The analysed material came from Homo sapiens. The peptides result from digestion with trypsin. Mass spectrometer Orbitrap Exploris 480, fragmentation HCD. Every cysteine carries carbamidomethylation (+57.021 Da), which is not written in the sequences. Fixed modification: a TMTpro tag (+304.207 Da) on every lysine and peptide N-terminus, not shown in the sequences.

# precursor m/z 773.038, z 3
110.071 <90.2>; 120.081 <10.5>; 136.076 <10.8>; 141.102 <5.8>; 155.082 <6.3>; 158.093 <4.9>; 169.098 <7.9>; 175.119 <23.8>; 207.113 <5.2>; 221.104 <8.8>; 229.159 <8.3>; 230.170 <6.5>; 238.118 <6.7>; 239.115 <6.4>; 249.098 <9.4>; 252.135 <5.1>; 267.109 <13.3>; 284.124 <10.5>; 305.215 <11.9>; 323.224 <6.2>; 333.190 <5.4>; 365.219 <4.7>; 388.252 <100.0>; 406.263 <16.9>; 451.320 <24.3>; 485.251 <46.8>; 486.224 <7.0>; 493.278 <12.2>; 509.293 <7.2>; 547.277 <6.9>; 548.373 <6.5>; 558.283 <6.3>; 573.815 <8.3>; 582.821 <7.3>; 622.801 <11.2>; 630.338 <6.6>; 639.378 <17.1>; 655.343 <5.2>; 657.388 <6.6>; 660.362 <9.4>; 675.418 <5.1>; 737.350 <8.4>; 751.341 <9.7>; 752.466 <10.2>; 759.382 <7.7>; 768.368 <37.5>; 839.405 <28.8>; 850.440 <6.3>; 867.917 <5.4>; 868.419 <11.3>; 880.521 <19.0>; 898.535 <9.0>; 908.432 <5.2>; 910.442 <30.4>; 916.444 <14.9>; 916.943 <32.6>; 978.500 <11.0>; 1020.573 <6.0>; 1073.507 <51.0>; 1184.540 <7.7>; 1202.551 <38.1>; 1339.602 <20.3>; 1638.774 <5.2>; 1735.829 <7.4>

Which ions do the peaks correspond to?
110.071 [H immonium] | 120.081 [F immonium] | 136.076 [Y immonium] | 141.102 [int AP-28] | 155.082 [int PG] | 158.093 [y1-17] | 169.098 [int AP] | 175.119 [y1] | 239.115 [int HE-28] | 249.098 [int HE-18] | 252.135 [int PPG] | 267.109 [int HE] | 284.124 [int PAD] | 305.215 [whole tag] | 365.219 [int PPGL] | 485.251 [y3] | 486.224 [b1] | 493.278 [int PPGLQ] | 509.293 [b7-98^2] | 558.283 [b7^2] | 573.815 [b8-98^2] | 622.801 [b8^2] | 630.338 [int PPGLQH] | 639.378 [b4-98] | 655.343 [b9-98^2] | 737.350 [b4] | 751.341 [y6-17] | 752.466 [b5-98] | 768.368 [y6] | 839.405 [y7] | 850.440 [b5] | 867.917 [y15^2] | 880.521 [b6-98] | 910.442 [y8] | 916.444 [y16^2] | 978.500 [b6] | 1073.507 [y9] | 1184.540 [y10-18] | 1202.551 [y10] | 1339.602 [y11]

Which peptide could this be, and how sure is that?
  T(ph)PPGLQHEYAAPADYFR	firm